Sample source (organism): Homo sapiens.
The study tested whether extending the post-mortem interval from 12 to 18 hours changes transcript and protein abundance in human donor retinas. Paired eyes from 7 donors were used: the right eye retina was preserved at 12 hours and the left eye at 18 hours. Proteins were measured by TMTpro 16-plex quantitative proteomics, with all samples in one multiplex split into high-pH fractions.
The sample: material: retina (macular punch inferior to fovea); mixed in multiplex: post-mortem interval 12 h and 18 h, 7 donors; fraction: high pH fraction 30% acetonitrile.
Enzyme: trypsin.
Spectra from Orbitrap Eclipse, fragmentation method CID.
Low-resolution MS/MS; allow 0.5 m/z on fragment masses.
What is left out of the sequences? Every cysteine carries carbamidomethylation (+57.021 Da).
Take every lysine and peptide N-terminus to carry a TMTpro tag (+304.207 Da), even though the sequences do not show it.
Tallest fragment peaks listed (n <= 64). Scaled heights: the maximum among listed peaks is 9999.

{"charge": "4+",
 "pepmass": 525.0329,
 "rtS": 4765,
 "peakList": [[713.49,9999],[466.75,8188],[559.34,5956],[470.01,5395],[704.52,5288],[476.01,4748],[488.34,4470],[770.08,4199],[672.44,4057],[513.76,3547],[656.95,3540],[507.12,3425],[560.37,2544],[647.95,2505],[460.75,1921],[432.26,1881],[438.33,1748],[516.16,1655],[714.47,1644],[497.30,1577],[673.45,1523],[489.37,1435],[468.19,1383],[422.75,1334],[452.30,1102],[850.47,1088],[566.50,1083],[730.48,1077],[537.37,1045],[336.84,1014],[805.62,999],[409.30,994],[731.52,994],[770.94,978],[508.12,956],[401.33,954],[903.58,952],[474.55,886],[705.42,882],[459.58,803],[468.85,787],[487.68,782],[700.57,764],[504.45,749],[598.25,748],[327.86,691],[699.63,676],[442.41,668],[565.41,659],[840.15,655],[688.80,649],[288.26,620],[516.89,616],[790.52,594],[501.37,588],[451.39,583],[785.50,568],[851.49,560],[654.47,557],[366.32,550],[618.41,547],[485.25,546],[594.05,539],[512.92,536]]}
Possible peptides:
1. EHEEHVCSILASLLR - 99%
Modifications: only the fixed ones | Chemical formula: C84[13C]7H150N24[15N]2O28S | Error: +0.8 ppm | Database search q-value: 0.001 | Species: Homo sapiens | Stretches of unproven order: E1-E3, E4-V6, L14-R15
Ions assigned: y(2) 288.26, y(6)^2 336.84, y(3) 401.33, b(7)^3 409.30, b(8)^3 438.33, y(12)^3 466.75, b(9)^3 476.01, y(4) 488.34, y(4) 13C 489.37, b(10)^3 513.76, y(9)^2 516.89, b(11)^3 537.37, y(5) 559.34, y(5) 13C 560.37, y(10)^2 or b(12)^3 566.50, b(8)-H2O^2 647.95, y(6)-H2O 654.47, b(8)^2 656.95, y(6) 672.44, y(6) 13C 673.45, y(12)^2 699.63, b(9)-H2O^2 704.52, b(9)^2 713.49, b(10)^2 770.08, y(7) 785.50, b(11)^2 805.62